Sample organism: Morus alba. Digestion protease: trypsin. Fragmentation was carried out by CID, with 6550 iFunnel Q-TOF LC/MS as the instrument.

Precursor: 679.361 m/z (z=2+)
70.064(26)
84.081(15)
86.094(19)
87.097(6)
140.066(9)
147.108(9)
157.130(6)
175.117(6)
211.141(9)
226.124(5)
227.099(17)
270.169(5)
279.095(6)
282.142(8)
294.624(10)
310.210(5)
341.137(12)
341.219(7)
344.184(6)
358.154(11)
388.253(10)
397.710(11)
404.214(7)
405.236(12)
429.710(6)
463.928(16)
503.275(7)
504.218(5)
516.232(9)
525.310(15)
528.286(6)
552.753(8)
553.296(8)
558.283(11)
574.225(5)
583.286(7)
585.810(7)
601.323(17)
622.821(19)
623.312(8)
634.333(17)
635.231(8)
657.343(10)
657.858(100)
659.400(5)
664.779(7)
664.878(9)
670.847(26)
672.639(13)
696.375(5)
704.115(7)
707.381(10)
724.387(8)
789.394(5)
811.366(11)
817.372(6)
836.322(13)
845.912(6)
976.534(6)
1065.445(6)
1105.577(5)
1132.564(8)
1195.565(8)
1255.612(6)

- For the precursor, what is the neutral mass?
  1356.707 Da, i.e. (m/z − 1.00728) × 2.

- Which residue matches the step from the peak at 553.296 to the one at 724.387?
  The peaks are 171.091 apart, matching lysine (K) with carbamylation with residue mass 171.101.

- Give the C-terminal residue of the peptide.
  K, that is, lysine.

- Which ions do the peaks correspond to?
  immonium P (70.06); immonium K-NH3 (84.08); immonium L/I (86.09); b2 (211.14); y3 (388.25); y4 (503.28); b5 (553.30); y10++ (622.82); y5 (634.33); prec-NH3++ (670.85); b6-NH3 (707.38); b6 (724.39)

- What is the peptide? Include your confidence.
  LPENVK[Carbamyl]MDQIK, 90%